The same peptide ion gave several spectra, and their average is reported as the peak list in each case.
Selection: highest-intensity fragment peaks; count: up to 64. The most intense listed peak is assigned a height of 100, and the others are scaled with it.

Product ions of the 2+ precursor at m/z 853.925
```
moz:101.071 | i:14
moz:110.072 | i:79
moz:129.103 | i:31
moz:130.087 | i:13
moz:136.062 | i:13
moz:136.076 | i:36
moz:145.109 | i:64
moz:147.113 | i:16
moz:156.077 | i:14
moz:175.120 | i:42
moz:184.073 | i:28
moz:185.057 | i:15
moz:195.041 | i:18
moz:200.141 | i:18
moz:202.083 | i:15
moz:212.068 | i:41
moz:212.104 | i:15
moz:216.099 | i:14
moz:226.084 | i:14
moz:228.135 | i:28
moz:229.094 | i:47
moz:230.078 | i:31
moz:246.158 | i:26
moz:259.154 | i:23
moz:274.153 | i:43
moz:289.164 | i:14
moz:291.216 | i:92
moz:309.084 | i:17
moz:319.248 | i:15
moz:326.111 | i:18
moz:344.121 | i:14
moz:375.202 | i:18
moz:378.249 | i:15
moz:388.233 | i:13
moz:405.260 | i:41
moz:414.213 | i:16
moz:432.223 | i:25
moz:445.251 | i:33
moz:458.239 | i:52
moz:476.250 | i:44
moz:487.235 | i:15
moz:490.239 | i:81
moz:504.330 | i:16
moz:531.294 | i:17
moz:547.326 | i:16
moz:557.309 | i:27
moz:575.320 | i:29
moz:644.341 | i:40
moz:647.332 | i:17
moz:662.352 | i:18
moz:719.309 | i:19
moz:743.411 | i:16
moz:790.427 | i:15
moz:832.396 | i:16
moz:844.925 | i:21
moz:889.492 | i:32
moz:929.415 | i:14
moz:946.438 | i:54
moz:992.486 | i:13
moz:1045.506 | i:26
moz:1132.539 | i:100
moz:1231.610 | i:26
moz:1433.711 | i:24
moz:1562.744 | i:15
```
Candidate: [iTRAQ4plex]-ETTVSVNINDSNNR (very strong)
Elemental formula: C65[13C]3H115N22[15N]O28
Calculated monoisotopic mass: 1705.8353 Da
Matched intensity: 56%
Annotation:
```
moz:101.071 | i:14 | ann:n/a
moz:110.072 | i:79 | ann:n/a
moz:129.103 | i:31 | ann:n/a
moz:130.087 | i:13 | ann:n/a
moz:136.062 | i:13 | ann:n/a
moz:136.076 | i:36 | ann:n/a
moz:145.109 | i:64 | ann:tag ion
moz:147.113 | i:16 | ann:n/a
moz:156.077 | i:14 | ann:n/a
moz:175.120 | i:42 | ann:y1
moz:184.073 | i:28 | ann:SN-H2O internal
moz:185.057 | i:15 | ann:n/a
moz:195.041 | i:18 | ann:n/a
moz:200.141 | i:18 | ann:NI-CO internal
moz:202.083 | i:15 | ann:SN internal
moz:212.068 | i:41 | ann:n/a
moz:212.104 | i:15 | ann:n/a
moz:216.099 | i:14 | ann:n/a
moz:226.084 | i:14 | ann:n/a
moz:228.135 | i:28 | ann:NI internal
moz:229.094 | i:47 | ann:NN internal
moz:230.078 | i:31 | ann:ND internal
moz:246.158 | i:26 | ann:a1
moz:259.154 | i:23 | ann:n/a
moz:274.153 | i:43 | ann:b1
moz:289.164 | i:14 | ann:y2
moz:291.216 | i:92 | ann:n/a
moz:309.084 | i:17 | ann:n/a
moz:319.248 | i:15 | ann:n/a
moz:326.111 | i:18 | ann:n/a
moz:344.121 | i:14 | ann:n/a
moz:375.202 | i:18 | ann:b2
moz:378.249 | i:15 | ann:n/a
moz:388.233 | i:13 | ann:n/a
moz:405.260 | i:41 | ann:n/a
moz:414.213 | i:16 | ann:n/a
moz:432.223 | i:25 | ann:n/a
moz:445.251 | i:33 | ann:n/a
moz:458.239 | i:52 | ann:b3-H2O
moz:476.250 | i:44 | ann:b3
moz:487.235 | i:15 | ann:n/a
moz:490.239 | i:81 | ann:y4
moz:504.330 | i:16 | ann:n/a
moz:531.294 | i:17 | ann:n/a
moz:547.326 | i:16 | ann:a4
moz:557.309 | i:27 | ann:b4-H2O
moz:575.320 | i:29 | ann:b4
moz:644.341 | i:40 | ann:b5-H2O
moz:647.332 | i:17 | ann:n/a
moz:662.352 | i:18 | ann:b5
moz:719.309 | i:19 | ann:y6
moz:743.411 | i:16 | ann:b6-H2O
moz:790.427 | i:15 | ann:n/a
moz:832.396 | i:16 | ann:y7
moz:844.925 | i:21 | ann:prec-H2O^2
moz:889.492 | i:32 | ann:n/a
moz:929.415 | i:14 | ann:y8-NH3
moz:946.438 | i:54 | ann:y8
moz:992.486 | i:13 | ann:n/a
moz:1045.506 | i:26 | ann:y9
moz:1132.539 | i:100 | ann:y10
moz:1231.610 | i:26 | ann:y11
moz:1433.711 | i:24 | ann:y13
moz:1562.744 | i:15 | ann:n/a
```

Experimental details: Sample from Plasmodium falciparum. Dissociation method: HCD.